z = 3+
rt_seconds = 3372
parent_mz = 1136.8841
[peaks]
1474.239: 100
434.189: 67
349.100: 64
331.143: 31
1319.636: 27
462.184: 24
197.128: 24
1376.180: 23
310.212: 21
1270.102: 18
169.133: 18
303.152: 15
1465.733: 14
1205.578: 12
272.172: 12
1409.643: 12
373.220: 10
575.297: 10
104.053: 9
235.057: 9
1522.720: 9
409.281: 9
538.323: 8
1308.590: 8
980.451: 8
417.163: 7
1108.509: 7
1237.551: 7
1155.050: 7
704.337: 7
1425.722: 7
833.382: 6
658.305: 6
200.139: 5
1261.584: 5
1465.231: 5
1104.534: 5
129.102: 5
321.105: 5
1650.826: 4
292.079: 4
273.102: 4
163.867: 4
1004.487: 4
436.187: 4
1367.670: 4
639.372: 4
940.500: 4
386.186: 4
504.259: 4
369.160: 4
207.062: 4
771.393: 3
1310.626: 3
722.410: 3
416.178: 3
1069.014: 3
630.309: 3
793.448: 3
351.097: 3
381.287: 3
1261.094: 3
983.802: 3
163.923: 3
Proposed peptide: MCGGIPVIVETTAENGWKLTAEQFEEAMTPR 99%
PTMs: none | Calculated monoisotopic mass: 3407.6200 Da | Mass error: +3.1 ppm | Matched intensity: 89% | Backbone bonds with an ion: 25 of 30 | Taxon: Akkermansia muciniphila
Peak assignments: y2+ +PR = 272.172, y3+ +T = 373.220, y4+ +M = 504.259, y5+ +A = 575.297, y6+ +E = 704.337, y7+ +E = 833.382, y8+ +F = 980.451, y9+ +Q = 1108.509, y10+ +E = 1237.551, y11+ +A = 1308.590, y12+ +T = 1409.643, y13+ +L = 1522.720, y14+ +K = 1650.826, y17++ +NGW = 1004.487, y18++ +E = 1069.014, y19++ +A = 1104.534, y20++ +T = 1155.050, y21++ +T = 1205.578, y22++ +E = 1270.102, y23++ +V = 1319.636, y24++ +I = 1376.180, y26++ +PV = 1474.239, b2+ +MC = 235.057, b3+ +G = 292.079, b4+ +G = 349.100, b5+ +I = 462.184, b7+ +PV = 658.305, b8+ +I = 771.393, y22-H2O++ = 1261.094, y22-NH3++ = 1261.584, y23-H2O++ = 1310.626, y24-NH3++ = 1367.670, y26-H2O++ = 1465.231, y26-NH3++ = 1465.733, a2+ = 207.062, a4+ = 321.105, a5+ = 434.189, a7+ = 630.309, int(PV-CO) = 169.133, int(PV) = 197.128, int(IPV) = 310.212, int(CGGI) = 331.143, int(PVIV) = 409.281, int(TAEN) = 416.178, int(PVIVE) = 538.323, int(PVIVET) = 639.372, M immonium = 104.053

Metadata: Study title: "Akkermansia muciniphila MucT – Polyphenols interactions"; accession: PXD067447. The sample was obtained from Akkermansia muciniphila ATCC BAA-835. The enzyme used for digestion was trypsin. Data were collected with HCD fragmentation on Orbitrap Exploris 480.